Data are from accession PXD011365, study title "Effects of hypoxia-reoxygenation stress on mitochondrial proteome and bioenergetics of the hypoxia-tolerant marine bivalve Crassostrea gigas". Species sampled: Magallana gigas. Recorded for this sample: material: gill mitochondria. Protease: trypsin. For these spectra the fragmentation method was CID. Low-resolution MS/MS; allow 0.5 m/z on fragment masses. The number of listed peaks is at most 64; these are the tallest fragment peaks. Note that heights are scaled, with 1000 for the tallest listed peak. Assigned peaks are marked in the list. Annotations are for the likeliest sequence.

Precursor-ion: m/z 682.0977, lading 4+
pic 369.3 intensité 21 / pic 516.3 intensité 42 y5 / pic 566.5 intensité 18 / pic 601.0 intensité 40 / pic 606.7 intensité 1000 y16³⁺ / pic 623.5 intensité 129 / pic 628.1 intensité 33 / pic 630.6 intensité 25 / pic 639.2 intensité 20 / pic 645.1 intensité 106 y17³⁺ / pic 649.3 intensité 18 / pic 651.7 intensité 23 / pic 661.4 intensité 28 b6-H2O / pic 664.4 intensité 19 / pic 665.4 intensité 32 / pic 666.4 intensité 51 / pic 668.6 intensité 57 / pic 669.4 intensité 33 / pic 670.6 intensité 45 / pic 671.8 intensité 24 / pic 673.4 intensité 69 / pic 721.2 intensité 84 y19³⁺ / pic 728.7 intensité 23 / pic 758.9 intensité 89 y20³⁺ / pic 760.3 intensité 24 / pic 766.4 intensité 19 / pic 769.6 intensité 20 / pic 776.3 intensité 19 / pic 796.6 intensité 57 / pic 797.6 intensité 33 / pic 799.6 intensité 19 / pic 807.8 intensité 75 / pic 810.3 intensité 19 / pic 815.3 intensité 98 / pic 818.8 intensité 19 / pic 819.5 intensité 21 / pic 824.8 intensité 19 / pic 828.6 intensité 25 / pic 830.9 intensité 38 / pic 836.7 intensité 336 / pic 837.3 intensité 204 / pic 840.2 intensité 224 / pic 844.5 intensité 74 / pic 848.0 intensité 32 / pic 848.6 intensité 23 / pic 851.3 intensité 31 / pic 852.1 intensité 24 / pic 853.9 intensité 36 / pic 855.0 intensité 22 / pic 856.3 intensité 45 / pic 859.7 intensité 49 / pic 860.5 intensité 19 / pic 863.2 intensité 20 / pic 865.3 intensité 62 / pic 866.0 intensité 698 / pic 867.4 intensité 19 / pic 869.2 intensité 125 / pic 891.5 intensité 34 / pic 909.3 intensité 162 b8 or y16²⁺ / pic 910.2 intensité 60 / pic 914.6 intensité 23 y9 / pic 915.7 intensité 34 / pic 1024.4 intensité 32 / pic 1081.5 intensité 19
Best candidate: M[+15.9949]SSMLIDDPKYSWLKDLGLGPTNK 0.50 / MSSM[+15.9949]LIDDPKYSWLKDLGLGPTNK 0.45